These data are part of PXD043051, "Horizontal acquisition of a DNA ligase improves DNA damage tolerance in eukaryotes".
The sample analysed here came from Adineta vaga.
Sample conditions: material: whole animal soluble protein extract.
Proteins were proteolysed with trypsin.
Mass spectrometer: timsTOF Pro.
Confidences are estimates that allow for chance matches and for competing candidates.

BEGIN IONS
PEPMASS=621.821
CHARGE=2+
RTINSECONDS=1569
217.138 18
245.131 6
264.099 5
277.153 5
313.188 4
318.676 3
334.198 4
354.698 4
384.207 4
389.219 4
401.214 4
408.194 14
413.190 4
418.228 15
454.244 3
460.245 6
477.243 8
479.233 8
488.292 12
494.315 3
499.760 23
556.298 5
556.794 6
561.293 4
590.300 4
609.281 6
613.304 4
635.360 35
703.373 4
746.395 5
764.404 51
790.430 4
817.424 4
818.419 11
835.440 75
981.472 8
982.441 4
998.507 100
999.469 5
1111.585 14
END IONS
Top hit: MIYAEFK[Carbamidomethyl]QR (prob. 0.70); else anything else (prob. 0.30)
Measured neutral mass: 1241.627 Da
Marked peaks: 217.138 [a2]; 245.131 [b2]; 277.153 [internal IY]; 408.194 [b3]; 418.228 [y6^2]; 479.233 [b4]; 488.292 [y3]; 499.760 [y7^2]; 556.298 [y8^2]; 613.304 [prec-17^2]; 635.360 [y4]; 746.395 [y5-18]; 764.404 [y5]; 817.424 [y6-18]; 818.419 [y6-17]; 835.440 [y6]; 981.472 [y7-17]; 998.507 [y7]; 1111.585 [y8]